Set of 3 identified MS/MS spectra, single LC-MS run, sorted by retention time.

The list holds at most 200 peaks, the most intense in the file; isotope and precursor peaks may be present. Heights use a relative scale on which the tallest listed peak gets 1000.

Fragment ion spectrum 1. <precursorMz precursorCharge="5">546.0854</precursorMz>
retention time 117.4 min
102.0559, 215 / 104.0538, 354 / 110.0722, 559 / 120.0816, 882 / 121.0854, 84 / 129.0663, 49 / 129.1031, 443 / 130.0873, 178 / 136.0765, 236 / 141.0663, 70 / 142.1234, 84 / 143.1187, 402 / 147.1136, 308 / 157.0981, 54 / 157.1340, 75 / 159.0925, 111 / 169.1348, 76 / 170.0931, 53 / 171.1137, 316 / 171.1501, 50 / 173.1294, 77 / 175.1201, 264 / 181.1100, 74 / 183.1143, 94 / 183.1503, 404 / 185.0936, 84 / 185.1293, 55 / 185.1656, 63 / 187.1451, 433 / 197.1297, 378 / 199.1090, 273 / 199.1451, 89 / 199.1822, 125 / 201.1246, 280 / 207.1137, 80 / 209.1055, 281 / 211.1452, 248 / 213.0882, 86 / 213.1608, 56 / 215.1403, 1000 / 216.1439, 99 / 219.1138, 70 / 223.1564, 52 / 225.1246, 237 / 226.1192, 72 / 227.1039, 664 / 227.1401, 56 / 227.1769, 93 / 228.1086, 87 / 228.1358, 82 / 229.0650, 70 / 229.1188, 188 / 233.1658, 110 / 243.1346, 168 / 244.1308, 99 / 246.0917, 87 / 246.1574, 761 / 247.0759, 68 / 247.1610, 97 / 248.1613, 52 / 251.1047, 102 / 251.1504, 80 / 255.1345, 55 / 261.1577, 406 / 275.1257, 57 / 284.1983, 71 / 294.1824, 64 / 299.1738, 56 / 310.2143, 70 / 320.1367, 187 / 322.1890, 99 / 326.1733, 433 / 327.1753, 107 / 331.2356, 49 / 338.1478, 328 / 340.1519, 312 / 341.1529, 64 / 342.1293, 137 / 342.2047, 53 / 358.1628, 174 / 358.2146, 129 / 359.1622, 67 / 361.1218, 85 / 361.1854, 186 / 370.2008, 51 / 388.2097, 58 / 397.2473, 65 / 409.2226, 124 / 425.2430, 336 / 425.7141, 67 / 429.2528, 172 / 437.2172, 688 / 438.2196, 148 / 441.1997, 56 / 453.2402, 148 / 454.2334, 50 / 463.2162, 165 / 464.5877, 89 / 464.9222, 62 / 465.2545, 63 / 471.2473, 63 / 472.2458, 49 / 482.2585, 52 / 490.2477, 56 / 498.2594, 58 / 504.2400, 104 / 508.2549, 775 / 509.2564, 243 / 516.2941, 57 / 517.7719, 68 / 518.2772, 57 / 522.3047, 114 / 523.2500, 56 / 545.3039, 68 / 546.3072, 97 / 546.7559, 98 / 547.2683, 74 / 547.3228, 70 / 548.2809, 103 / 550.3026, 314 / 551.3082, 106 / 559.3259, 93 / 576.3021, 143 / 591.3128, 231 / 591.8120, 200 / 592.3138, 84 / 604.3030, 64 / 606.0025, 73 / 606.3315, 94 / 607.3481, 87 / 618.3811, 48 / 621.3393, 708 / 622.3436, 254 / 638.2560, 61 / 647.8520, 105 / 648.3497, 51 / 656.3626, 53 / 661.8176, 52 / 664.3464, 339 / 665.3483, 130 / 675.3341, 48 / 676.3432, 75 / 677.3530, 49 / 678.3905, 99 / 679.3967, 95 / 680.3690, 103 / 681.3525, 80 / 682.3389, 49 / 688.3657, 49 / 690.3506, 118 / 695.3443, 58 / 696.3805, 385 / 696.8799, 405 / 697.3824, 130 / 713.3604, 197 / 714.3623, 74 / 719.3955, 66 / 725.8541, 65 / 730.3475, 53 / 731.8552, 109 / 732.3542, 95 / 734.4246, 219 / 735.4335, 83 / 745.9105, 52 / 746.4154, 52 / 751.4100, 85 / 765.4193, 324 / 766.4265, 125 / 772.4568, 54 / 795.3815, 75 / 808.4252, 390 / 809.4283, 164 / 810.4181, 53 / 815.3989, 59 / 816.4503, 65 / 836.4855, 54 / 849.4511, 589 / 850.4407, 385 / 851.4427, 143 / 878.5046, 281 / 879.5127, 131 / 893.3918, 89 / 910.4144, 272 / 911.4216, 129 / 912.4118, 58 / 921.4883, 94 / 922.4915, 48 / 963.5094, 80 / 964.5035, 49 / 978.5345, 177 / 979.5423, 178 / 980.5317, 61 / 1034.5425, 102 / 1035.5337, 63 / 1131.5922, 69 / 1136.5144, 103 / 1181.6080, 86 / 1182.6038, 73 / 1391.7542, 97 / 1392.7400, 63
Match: HAEVINMDPEVVPLFAIHHISDNK isolated at M+1 (confidence 99%)
Monoisotopic mass: 2724.3694 Da
Peak assignments: imm. F = 120.08 | b4 = 437.22 | imm. H = 110.07 | y1-H2O = 129.10 | int PEV = 326.17 | y2 = 261.16 | y12++ isotope = 696.88 | y12++ = 696.38 | imm. M = 104.05 | b6 = 664.35 | int PEVV = 425.24 | b3 = 338.15 | b5 = 550.30 | y1 = 147.11 | b2 = 209.11 | b8 = 910.41 | y10++ = 591.31 | imm. E = 102.06 | y10++ isotope = 591.81 | y6 = 713.36 | b3-H2O = 320.14 | y1-NH3 = 130.09 | int PLFA = 429.25 | y4 = 463.22 | b4 isotope = 438.22 | y5 = 576.30 | int DPE = 342.13 | b6 isotope = 665.35 | y12++ 2nd isotope = 697.38 | int PLF = 358.21 | b8 isotope = 911.42 | a4 = 409.22 | a5 = 522.30 | int PEV isotope = 327.18 | b5 isotope = 551.31 | y11++ = 647.85 | b9++ = 504.24 | b10 = 1136.51 | y9 = 1034.54 | y2-NH3 = 244.13 | int AIH = 322.19 | y12 = 1391.75 | int PLFAIH = 679.40 | y16+++ isotope = 606.33 | y12+++ = 464.59 | b8-NH3 = 893.39 | y10 = 1181.61 | int NMD = 361.12 | y10++ 2nd isotope = 592.31 | imm. F isotope = 121.09 | y8 = 963.51 | b7 = 795.38 | a2 = 181.11 | y6 isotope = 714.36 | y10 isotope = 1182.60 | y16+++ = 606.00 | int VPL = 310.21 | b4++ = 219.11 | y9++ = 517.77 | y7++ = 425.71 | y12+++ 2nd isotope = 465.25 | y12+++ isotope = 464.92 | y6-H2O = 695.34 | int IHH = 388.21 | y9++ isotope = 518.28 | int DPEV = 441.20 | int EVI = 342.20 | y8++ = 482.26 | y13++ isotope = 746.42 | y13++ = 745.91 | y11++ isotope = 648.35

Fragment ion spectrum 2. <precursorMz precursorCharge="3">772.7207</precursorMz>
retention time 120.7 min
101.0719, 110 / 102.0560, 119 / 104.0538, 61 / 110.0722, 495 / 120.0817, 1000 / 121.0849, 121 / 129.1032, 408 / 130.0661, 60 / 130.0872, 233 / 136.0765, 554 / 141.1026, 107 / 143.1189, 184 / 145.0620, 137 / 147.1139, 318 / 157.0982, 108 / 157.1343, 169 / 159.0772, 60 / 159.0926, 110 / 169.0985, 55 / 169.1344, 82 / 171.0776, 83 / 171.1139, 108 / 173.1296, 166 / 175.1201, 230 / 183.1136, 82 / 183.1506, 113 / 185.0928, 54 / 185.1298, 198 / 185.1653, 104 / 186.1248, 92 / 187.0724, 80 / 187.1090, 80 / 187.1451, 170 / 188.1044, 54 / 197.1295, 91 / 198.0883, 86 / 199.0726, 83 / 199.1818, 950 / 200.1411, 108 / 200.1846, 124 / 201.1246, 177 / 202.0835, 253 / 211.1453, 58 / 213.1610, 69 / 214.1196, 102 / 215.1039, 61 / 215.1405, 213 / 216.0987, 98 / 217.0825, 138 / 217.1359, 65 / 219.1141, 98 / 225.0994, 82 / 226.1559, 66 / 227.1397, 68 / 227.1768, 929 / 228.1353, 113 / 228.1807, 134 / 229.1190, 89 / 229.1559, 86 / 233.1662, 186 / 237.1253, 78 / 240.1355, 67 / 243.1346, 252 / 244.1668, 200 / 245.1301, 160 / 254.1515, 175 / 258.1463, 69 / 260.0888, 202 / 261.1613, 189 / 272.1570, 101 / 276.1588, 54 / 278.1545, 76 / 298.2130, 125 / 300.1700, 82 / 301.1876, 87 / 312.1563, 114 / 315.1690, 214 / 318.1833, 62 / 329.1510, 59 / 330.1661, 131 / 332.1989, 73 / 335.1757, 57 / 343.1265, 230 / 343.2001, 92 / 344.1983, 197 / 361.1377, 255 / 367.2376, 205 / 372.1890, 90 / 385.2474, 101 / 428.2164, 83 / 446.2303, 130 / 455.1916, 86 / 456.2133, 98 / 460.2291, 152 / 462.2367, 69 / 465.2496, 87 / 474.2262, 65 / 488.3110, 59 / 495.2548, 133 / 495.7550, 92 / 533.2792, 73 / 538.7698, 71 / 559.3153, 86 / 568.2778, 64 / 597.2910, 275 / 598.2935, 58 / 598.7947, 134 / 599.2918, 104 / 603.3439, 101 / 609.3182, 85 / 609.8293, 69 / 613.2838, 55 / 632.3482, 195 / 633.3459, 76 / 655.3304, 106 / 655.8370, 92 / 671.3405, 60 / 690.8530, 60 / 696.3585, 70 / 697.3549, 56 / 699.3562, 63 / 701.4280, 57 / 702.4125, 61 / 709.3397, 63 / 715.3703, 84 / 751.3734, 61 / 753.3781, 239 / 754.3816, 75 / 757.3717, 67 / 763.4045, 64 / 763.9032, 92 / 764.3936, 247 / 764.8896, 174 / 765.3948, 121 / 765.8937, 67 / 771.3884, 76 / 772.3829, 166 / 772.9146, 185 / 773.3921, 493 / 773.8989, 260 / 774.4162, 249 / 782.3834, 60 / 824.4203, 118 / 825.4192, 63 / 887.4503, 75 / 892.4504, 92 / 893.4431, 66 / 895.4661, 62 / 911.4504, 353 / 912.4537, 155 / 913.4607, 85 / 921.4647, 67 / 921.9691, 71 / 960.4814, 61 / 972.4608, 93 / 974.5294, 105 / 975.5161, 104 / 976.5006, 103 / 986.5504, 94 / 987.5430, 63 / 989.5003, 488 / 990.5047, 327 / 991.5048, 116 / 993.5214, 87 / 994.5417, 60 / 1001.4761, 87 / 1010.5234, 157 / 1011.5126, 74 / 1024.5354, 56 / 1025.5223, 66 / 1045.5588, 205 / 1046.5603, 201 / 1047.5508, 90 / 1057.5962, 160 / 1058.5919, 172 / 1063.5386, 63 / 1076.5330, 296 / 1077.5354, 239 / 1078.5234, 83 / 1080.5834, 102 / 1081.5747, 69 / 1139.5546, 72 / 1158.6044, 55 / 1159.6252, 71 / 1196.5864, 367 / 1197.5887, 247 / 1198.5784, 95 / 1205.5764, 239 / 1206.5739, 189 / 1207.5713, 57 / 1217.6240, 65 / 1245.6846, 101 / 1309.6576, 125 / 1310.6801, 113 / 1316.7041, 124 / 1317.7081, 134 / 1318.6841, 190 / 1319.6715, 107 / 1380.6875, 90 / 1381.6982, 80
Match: SGDTISNLFAIGEVSAGVHGNNR isolated at M+1 (confidence 95%)
Monoisotopic mass: 2314.1302 Da
Peak assignments: imm. F = 120.08 | imm. H = 110.07 | y12 = 1196.59 | y9 = 911.45 | y5 = 597.29 | b4 = 361.14 | y12 isotope = 1197.59 | y15++ = 764.39 | y7 = 753.38 | b4-H2O = 343.13 | y1 = 175.12 | int ISN = 315.17 | b3 = 260.09 | y15++ isotope = 764.89 | y10 = 1010.52 | y9 isotope = 912.45 | y4 = 460.23 | b2 = 145.06 | y12++ = 598.79 | int DTI = 330.17 | a5 = 446.23 | y13 = 1309.66 | y15++ 2nd isotope = 765.39 | imm. F isotope = 121.08 | imm. E = 102.06 | y8 = 824.42 | int DTI-H2O = 312.16 | int AGV = 228.14 | y13++ = 655.33 | y12++ isotope = 599.29 | b5-H2O = 456.21 | int SAG = 216.10 | y13++ isotope = 655.84 | y14 = 1380.69 | int SAG-H2O = 198.09 | y9 2nd isotope = 913.46 | y14 isotope = 1381.70 | y7 isotope = 754.38 | int LFA = 332.20 | y11 = 1139.55 | y18++ isotope = 921.97 | y6 = 696.36 | int SNLF = 462.24 | int VSA = 258.15 | y15++ 3rd isotope = 765.89 | y18++ = 921.46 | int VSA-H2O = 240.14 | y9-H2O = 893.44 | b5 = 474.23 | y8 isotope = 825.42 | y14++ = 690.85 | y5 isotope = 598.29

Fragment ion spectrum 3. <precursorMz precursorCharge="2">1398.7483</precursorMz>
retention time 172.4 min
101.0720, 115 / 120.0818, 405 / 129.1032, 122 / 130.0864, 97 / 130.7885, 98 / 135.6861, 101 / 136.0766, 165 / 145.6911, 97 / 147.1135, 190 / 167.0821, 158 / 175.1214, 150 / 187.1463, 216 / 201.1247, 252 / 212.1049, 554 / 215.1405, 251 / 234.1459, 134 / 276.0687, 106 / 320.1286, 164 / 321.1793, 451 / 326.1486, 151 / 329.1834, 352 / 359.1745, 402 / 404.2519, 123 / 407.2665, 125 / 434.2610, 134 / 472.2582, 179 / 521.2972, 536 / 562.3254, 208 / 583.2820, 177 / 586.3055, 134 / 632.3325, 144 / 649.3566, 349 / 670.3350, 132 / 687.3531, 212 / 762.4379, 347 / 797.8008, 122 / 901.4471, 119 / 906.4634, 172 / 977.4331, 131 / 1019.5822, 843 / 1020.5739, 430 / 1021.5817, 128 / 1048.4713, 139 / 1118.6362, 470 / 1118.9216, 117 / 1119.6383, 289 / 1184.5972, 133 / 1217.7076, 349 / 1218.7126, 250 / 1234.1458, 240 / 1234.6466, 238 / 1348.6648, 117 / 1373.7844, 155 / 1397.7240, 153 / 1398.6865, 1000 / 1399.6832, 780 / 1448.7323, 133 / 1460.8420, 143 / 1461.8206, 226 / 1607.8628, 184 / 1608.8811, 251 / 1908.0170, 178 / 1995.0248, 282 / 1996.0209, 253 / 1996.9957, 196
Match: TLNPNFLSGNEFSGVVVGSILQSLSSK isolated at M+2 (confidence 98%)
Monoisotopic mass: 2793.4549 Da
Peak assignments: y10 = 1019.58 | int NP = 212.10 | y5 = 521.30 | y11 = 1118.64 | y3 = 321.18 | imm. F = 120.08 | int PNF = 359.17 | b3 = 329.18 | y12 = 1217.71 | y6 = 649.36 | y7 = 762.44 | y11 isotope = 1119.64 | y20 = 1995.02 | y20 isotope = 1996.02 | int LS = 201.12 | b2 = 215.14 | y12 isotope = 1218.71 | a2 = 187.15 | b6 = 687.35 | y1 = 147.11 | int PNFL = 472.26 | y19 = 1908.02 | y14 = 1373.78 | int NPN = 326.15 | y6-NH3 = 632.33 | y15 = 1460.84 | y2 = 234.15 | y4 = 434.26 | b6-NH3 = 670.34 | y1-H2O = 129.10 | imm. Q = 101.07 | y1-NH3 = 130.09

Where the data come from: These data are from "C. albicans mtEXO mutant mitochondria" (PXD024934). The origin of the sample is Candida albicans. Experimental condition: material: isolated mitochondria; extract: FASP trypsin digest. The digesting enzyme was trypsin. Fragmentation: HCD; instrument: LTQ Orbitrap Elite.